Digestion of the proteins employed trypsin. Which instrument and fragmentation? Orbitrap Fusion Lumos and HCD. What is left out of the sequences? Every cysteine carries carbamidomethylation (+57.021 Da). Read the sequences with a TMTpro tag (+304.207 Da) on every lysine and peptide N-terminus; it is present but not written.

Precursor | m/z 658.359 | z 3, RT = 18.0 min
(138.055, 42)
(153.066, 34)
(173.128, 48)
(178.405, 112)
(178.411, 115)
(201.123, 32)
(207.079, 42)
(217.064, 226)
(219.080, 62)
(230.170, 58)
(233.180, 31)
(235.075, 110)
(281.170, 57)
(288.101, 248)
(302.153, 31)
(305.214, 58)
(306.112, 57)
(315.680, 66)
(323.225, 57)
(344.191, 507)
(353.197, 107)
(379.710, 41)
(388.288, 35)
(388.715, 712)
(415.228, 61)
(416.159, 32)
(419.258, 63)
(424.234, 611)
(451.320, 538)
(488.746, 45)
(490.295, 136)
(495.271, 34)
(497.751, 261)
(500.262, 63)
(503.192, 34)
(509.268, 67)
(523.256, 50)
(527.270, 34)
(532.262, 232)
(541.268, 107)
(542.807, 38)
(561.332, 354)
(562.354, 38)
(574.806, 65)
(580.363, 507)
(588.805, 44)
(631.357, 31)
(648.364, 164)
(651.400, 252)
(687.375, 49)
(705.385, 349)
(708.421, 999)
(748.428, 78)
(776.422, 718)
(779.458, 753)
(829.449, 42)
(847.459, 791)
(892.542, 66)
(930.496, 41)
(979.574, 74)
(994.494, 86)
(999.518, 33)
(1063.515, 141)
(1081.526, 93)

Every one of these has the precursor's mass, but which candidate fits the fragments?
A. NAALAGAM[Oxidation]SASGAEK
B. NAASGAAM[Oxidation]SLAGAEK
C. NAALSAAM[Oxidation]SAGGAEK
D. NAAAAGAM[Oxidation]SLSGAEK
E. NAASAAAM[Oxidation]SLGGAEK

The peptide is NAASGAAM[Oxidation]SLAGAEK (B). Matched fragment ions of the b and y series: 7 for A, 16 for B, 7 for C, 7 for D and 8 for E.

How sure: 0.99
Interpreted peaks: 451.320 (y(1)) | 580.363 (y(2)) | 651.400 (y(3)) | 708.421 (y(4)) | 779.458 (y(5)) | 892.542 (y(6)) | 979.574 (y(7)) | 419.258 (b(1)) | 490.295 (b(2)) | 561.332 (b(3)) | 648.364 (b(4)) | 705.385 (b(5)) | 776.422 (b(6)) | 847.459 (b(7)) | 994.494 (b(8)) | 1081.526 (b(9)) | 562.354 (y(2)-H2O) | 687.375 (b(5)-H2O) | 829.449 (b(7)-H2O) | 930.496 (b(8)-CH4SO) | 1063.515 (b(9)-H2O) | 748.428 (a(6)) | 173.128 (internal SL-CO) | 201.123 (internal SL) | 207.079 (internal M[Oxidation]S-CO) | 217.064 (internal M[Oxidation]S-H2O) | 219.080 (internal AM[Oxidation]) | 235.075 (internal M[Oxidation]S) | 288.101 (internal AM[Oxidation]S-H2O) | 306.112 (internal AM[Oxidation]S) | 305.214 (tag ion)